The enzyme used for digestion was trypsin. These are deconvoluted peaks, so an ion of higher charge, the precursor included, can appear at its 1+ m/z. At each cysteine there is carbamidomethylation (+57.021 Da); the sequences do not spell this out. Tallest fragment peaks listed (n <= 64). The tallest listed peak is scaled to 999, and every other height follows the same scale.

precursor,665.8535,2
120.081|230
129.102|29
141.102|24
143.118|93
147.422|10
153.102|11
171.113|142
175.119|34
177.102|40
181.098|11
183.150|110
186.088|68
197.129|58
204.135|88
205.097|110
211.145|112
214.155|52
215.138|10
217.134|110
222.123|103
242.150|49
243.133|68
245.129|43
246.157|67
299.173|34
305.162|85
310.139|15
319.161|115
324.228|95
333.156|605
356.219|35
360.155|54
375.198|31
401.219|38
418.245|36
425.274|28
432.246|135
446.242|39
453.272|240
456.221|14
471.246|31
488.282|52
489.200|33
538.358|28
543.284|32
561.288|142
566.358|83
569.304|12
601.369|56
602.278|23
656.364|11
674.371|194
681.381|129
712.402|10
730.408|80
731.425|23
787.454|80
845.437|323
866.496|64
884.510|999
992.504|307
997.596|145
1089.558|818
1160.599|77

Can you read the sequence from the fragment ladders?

Precursor at m/z 665.8535 and 2+, hence neutral mass 1329.692 Da.

The y series goes from the C-terminus, and its starting value is water plus a proton (19.018):
y1 175.119: +156.101 = R
y2 246.157: +71.038 = A
y3 375.198: +129.041 = E
y4 488.282: +113.084 = L/I
y5 601.369: +113.087 = L/I
y6 730.408: +129.039 = E
y7 845.437: +115.029 = D
y8 992.504: +147.067 = F
y9 1089.558: +97.054 = P
y10 1160.599: +71.041 = A
Whole peptide (MH+) minus the last y ion: 170.10 = possibly A + V, or G + L/I (order not shown)

b series, N-terminal end first, starting from the mass of a proton (1.007):
b2 171.113: +170.106 = possibly A + V, or G + L/I (order not shown)
b3 242.150: +71.037 = A

These steps get as far as [gap 170.106]APFDELLEAR, leaving the gaps open. Leu and Ile weigh the same, so both are written L.

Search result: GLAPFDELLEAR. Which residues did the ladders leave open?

170.106 Da is GL, whose residues add up to 170.106.
Total: 1329.693 Da calculated, 1329.692 Da from the precursor.

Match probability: 0.99
Fragment annotation: 175.12 is y1, 246.16 is y2, 375.20 is y3, 488.28 is y4, 601.37 is y5, 730.41 is y6, 845.44 is y7, 992.50 is y8, 1089.56 is y9, 1160.60 is y10, 171.11 is b2, 242.15 is b3, 712.40 is y6-18, 153.10 is b2-18, 143.12 is a2, 214.16 is a3, 356.22 is internal-ELL, 360.16 is internal-PFD, 471.25 is internal-DELL, 489.20 is internal-PFDE, 602.28 is internal-PFDEL, 120.08 is immonium F